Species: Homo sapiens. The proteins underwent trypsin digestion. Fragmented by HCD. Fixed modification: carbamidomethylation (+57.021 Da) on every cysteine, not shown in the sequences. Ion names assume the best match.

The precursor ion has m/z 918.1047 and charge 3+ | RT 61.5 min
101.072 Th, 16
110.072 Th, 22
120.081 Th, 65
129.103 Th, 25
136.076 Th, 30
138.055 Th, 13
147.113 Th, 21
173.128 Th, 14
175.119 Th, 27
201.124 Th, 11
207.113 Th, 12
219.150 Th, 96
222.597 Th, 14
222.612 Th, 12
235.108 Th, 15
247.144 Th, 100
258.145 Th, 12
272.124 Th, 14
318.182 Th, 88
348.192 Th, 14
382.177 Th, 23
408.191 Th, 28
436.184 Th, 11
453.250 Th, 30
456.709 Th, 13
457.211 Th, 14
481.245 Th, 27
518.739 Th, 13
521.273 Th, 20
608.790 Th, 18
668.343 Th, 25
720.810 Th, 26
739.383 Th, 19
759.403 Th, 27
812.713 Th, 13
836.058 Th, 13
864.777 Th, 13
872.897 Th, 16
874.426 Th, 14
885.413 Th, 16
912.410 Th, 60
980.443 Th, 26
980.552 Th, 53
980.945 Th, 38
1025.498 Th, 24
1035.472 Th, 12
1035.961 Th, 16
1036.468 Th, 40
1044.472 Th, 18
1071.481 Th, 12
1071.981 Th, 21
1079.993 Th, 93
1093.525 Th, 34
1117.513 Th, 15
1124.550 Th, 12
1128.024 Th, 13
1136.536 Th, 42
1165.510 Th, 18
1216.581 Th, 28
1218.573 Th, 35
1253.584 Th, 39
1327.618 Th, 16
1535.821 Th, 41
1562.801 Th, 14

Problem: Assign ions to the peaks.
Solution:
* 147.113 = y1 +K
* 408.191 = y3 +CT
* 521.273 = y4 +L
* 668.343 = y5 +F
* 739.383 = y6 +A
* 1036.468 = y8 +CH
* 518.739 = y8++
* 1165.510 = y9 +E
* 872.897 = y14++
* 980.443 = y16++ +SQ
* 1044.472 = y17++ +Q
* 1079.993 = y18++ +A
* 1136.536 = y19++ +I
* 1253.584 = y21++ +AY
* 836.058 = y21+++
* 247.144 = b2 +VF
* 318.182 = b3 +A
* 481.245 = b4 +Y
* 129.103 = y1-H2O
* 1035.472 = y17-H2O++
* 1035.961 = y17-NH3++
* 1071.481 = y18-NH3++
* 1128.024 = y19-NH3++
* 219.150 = a2
* 453.250 = a4
* 173.128 = internal SL-CO
* 201.124 = internal SL
* 207.113 = internal AY-CO
* 235.108 = internal AY
* 348.192 = internal AYI
* 382.177 = internal FAY
* 101.072 = immonium Q
* 110.072 = immonium H
* 120.081 = immonium F
* 136.076 = immonium Y
* 980.945 = y16++ isotope
* 1071.981 = y18-NH3++ isotope

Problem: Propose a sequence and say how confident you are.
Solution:
- VFAYIAQSQHNQSLECHAFLCTK: 99%